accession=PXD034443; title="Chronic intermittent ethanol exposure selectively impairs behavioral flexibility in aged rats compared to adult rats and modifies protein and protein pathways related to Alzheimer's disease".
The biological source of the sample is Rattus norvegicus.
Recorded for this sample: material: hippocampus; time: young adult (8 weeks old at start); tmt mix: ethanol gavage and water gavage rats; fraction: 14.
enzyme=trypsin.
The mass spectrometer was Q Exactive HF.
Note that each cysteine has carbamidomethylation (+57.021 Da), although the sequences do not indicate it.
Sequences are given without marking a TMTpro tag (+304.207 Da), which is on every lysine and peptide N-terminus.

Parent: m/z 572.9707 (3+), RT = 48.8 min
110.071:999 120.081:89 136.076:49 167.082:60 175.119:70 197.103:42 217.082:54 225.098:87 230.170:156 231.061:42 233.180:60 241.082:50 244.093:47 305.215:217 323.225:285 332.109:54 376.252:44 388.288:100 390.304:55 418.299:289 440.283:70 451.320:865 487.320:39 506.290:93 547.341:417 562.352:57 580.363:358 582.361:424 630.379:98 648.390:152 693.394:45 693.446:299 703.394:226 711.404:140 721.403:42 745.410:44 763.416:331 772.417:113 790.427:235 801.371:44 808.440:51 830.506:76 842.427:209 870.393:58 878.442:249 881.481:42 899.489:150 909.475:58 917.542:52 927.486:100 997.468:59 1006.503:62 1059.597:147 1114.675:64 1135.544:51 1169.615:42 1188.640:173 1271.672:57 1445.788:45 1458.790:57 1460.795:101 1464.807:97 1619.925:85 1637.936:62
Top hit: LETDDQEMK (confident)
Molecular formula: C60[13C]14H123N13[15N]4O26S; Calculated mass: 1715.8897 Da; Share of listed intensity explained: 38%; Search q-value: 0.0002; Species: Rattus norvegicus; Residues the ladder does not order: none
Identified fragments: y1+ = 451.320 | y2+ = 582.361 | y3+ = 711.404 | b1+ = 418.299 | b2+ = 547.341 | b3+ = 648.390 | b4+ = 763.416 | b5+ = 878.442 | b6+ = 1006.503 | b7+ = 1135.544 | y3-H2O+ = 693.394 | b3-H2O+ = 630.379 | b4-H2O+ = 745.410 | a1+ = 390.304 | internal-TDD = 332.109 | intact tag = 305.215